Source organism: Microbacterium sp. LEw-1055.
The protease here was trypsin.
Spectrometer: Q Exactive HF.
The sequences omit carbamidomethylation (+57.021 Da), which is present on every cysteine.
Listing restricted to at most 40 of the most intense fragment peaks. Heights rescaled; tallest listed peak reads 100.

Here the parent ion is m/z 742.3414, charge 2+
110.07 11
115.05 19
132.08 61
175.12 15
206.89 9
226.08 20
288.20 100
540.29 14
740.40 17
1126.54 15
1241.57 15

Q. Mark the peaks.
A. 175.12 (y1 +R) | 288.20 (y2 +L) | 540.29 (y4 +HD) | 740.40 (y6 +SL) | 1126.54 (y10) | 1241.57 (y11 +D) | 226.08 (b2-NH3) | 110.07 (imm H)

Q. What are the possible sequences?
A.
  NQDGDDVSLHDLR (prob. 0.99)

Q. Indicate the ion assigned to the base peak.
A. The peak at m/z 288.20 is the ion y2, which here means the last 2 residues (LR), charge 1+.

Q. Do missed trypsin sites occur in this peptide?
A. Missed cleavages: none.

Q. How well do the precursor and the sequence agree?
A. The m/z calculates to 742.3422, so the error is -1.1 ppm.